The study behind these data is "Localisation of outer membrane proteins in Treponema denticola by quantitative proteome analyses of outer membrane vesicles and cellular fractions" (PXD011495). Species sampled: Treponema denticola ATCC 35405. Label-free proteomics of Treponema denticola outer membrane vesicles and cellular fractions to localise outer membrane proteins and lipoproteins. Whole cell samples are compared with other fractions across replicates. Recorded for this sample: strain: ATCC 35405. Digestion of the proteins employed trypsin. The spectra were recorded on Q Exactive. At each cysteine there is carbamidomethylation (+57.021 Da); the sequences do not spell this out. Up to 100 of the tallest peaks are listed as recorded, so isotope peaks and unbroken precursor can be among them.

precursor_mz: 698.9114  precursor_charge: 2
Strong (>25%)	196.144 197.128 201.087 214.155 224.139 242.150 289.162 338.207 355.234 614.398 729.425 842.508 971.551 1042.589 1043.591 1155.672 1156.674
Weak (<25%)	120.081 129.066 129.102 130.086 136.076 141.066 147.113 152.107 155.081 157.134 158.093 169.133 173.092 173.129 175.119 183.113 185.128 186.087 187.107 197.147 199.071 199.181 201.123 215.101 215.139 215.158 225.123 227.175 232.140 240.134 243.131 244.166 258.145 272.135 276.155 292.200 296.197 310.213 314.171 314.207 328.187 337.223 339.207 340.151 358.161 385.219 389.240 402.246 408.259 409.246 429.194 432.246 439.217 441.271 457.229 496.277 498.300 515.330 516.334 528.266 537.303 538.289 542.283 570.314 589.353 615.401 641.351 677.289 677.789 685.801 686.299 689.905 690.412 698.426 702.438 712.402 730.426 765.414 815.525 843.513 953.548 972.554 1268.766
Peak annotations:
175.119  y1
232.140  y2
289.162  y3
402.246  y4
515.330  y5
614.398  y6
729.425  y7
842.508  y8
971.551  y9
1042.589  y10
1155.672  y11
1268.766  y12
242.150  b2
355.234  b3
158.093  y1-17
272.135  y3-17
385.219  y4-17
498.300  y5-17
712.402  y7-17
953.548  y9-18
224.139  b2-18
225.123  b2-17
337.223  b3-18
338.207  b3-17
408.259  b4-18
409.246  b4-17
537.303  b5-18
538.289  b5-17
765.414  b7-18
214.155  a2
689.905  precursor-18^2
157.134  int(LA-28)
173.092  int(AE-28)
185.128  int(LA)
187.107  int(DV-28)
199.181  int(LL-28)
201.087  int(AE)
215.101  int(DV)
227.175  int(LL)
314.171  int(LAE)
328.187  int(IDV)
340.151  int(EID-18)
358.161  int(EID)
441.271  int(IDVL)
457.229  int(EIDV)
215.158  a2 13C
339.207  b3-17 13C
516.334  y5 13C
615.401  y6 13C
690.412  precursor-18^2 13C
730.426  y7 13C
843.513  y8 13C
972.554  y9 13C
1043.591  y10 13C
1156.674  y11 13C
Candidate: QLLAEIDVLLGGR, probability 99%
Precursor mass error: -0.2 ppm | Matched intensity: 73% | Backbone bonds with an ion: 12 of 12 | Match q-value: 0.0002 | Protein's organism: Treponema denticola | Order not fixed by the main ion series: none